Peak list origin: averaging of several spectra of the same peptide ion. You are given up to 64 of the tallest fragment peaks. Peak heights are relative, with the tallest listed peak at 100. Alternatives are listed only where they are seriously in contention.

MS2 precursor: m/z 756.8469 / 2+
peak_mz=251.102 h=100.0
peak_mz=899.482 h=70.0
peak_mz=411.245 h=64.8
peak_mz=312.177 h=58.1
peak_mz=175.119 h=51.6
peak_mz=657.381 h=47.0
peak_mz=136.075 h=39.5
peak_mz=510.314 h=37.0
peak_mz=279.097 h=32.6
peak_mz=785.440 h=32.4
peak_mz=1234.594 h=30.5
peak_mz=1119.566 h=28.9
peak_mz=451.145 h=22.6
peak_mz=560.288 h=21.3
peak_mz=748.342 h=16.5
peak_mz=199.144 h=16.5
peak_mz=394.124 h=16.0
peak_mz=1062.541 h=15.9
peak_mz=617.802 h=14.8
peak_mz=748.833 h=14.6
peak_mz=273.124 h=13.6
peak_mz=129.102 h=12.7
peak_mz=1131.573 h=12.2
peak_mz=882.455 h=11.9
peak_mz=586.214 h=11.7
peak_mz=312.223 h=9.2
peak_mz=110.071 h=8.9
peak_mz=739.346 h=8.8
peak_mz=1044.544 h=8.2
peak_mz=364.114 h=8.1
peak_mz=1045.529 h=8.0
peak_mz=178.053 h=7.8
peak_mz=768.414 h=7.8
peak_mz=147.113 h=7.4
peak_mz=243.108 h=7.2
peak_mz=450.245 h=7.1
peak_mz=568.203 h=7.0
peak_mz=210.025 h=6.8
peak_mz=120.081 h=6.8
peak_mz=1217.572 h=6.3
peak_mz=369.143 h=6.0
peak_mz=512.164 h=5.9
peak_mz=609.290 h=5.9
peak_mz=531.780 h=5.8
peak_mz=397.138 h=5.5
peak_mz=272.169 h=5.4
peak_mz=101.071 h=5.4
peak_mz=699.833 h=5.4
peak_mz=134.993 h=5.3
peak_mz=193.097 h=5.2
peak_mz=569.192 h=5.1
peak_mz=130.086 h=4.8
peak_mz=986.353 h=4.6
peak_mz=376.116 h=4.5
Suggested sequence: DYDGYNQFVVHR [confident, 99%]
Mods: none; Theoretical neutral mass: 1511.6793 Da; Bond coverage: 10 of 11; Protein: Tol-Pal system protein TolB (tolB, P0A855); Order not shown by the fragments: D1-Y2
Matched peaks: 101.071 imm. Q, 110.071 imm. H, 120.081 imm. F, 136.075 imm. Y, 175.119 y1, 199.144 internal VV, 243.108 internal NQ, 251.102 a2, 279.097 b2, 312.177 y2, 376.116 b3-H2O, 394.124 b3, 411.245 y3, 450.245 y7++, 451.145 b4, 510.314 y4, 531.780 y8++, 560.288 y9++, 609.290 y10-NH3++, 617.802 y10++, 657.381 y5, 768.414 y6-NH3, 785.440 y6, 882.455 y7-NH3, 899.482 y7, 986.353 b8-NH3, 1045.529 y8-NH3, 1062.541 y8, 1119.566 y9, 1217.572 y10-NH3, 1234.594 y10

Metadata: The sample analysed here came from Escherichia coli. Fragmentation was done with HCD.